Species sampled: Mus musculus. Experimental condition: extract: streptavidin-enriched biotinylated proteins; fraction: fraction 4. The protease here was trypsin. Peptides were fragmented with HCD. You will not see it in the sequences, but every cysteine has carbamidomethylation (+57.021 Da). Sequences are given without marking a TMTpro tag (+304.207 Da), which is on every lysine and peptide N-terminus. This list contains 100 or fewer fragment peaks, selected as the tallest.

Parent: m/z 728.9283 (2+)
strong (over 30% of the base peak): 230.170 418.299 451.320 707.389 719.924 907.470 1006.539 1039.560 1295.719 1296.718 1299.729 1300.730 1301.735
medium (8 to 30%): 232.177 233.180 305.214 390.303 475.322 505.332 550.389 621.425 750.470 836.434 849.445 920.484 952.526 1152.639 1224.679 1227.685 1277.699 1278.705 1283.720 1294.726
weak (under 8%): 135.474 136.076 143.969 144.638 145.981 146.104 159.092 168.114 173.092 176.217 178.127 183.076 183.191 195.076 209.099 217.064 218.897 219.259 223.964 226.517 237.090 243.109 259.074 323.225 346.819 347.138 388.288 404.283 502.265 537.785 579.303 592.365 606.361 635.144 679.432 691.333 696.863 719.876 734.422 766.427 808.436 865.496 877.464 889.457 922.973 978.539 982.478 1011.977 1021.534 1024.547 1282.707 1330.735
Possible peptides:
1. LSSDEAVK (very strong, 99%)
Formula: C51[13C]14H111N11[15N]4O21; Mass error: -0.7 ppm; Cleavages seen: 7 of 7; Protein match: TRAF3-interacting protein 1 (Traf3ip1, Q149C2); Position in protein: 119-126; Protein's organism: Mus musculus; Observed mass: 1455.842 Da; Residues whose order the peaks leave open: none
Identified fragments: 305.214: tag ion, 390.303: a1, 418.299: b1, 451.320: y1, 505.332: b2, 550.389: y2, 592.365: b3, 621.425: y3, 707.389: b4, 719.924: prec-H2O^2, 750.470: y4, 808.436: a5, 836.434: b5, 865.496: y5, 889.457: b6-H2O, 907.470: b6, 952.526: y6, 978.539: a7, 1006.539: b7, 1039.560: y7